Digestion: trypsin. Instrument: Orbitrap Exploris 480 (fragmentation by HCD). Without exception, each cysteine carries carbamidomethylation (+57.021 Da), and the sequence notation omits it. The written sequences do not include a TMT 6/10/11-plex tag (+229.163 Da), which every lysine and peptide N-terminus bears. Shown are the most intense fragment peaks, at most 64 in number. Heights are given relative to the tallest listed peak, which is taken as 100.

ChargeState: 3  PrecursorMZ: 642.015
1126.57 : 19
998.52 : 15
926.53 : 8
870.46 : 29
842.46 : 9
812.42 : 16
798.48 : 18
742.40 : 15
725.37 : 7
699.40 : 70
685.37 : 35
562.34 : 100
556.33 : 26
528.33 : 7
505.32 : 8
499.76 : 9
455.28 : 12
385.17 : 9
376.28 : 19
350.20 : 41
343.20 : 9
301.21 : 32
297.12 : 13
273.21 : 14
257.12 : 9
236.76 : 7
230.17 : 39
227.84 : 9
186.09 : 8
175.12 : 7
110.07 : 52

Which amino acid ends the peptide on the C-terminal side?
Lysine (K).

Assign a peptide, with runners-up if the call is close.
1. APGTEGQQQVHGEK (near certain)

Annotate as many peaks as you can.
* 376.28 = y1
* 505.32 = y2
* 562.34 = y3
* 699.40 = y4
* 350.20 = y4++
* 798.48 = y5
* 926.53 = y6
* 812.42 = y13++
* 301.21 = b1
* 455.28 = b3
* 556.33 = b4
* 685.37 = b5
* 742.40 = b6
* 870.46 = b7
* 998.52 = b8
* 1126.57 = b9
* 273.21 = a1
* 528.33 = a4
* 842.46 = a7
* 186.09 = internal GQ
* 257.12 = internal QQ
* 385.17 = internal PGTE
* 110.07 = immonium H
* 230.17 = cleaved tag

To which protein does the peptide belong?
Protein lifeguard 2 (FAIM2, Q9BWQ8), residues 12 to 25.